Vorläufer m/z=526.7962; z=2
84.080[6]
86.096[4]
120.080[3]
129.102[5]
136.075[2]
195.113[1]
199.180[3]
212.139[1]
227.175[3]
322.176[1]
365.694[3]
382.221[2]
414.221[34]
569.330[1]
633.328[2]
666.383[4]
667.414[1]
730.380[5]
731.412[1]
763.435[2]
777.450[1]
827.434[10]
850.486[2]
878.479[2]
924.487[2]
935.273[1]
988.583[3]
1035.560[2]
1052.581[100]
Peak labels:
y3 +FGV: 322.18
y7: 777.45
y8 +M[Oxidation]: 924.49
b6: 731.41
b7 +F: 878.48
b2-CH4SO: 212.14
b6-CH4SO: 667.41
a7: 850.49
parent: 1052.58
Imm-K-NH3: 84.08
Imm-L/I: 86.10
Imm-F: 120.08
Suggested sequence: KM[Oxidation]IDKVFGV, 0.90
Mods: oxidation on M2; Chemical formula: C48H81N11O13S; Precursor error: +4.0 ppm; Share of listed intensity explained: 60%; Bonds covered: 4 of 8; Protein match: Centrosomal protein of 170 kDa (CEP170, Q5SW79)

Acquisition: Species of origin: Homo sapiens. Experimental condition: run type: fraction series; strain: SK-N-MC expressing HLA-A*02:01; material: cells; health: Ewing sarcoma; treatment: untreated; extract: HLA class I peptides (bb7.2 immunoprecipitation); fraction: 3. Digestion: none; peptides measured without protease treatment. Instrument = Orbitrap Fusion.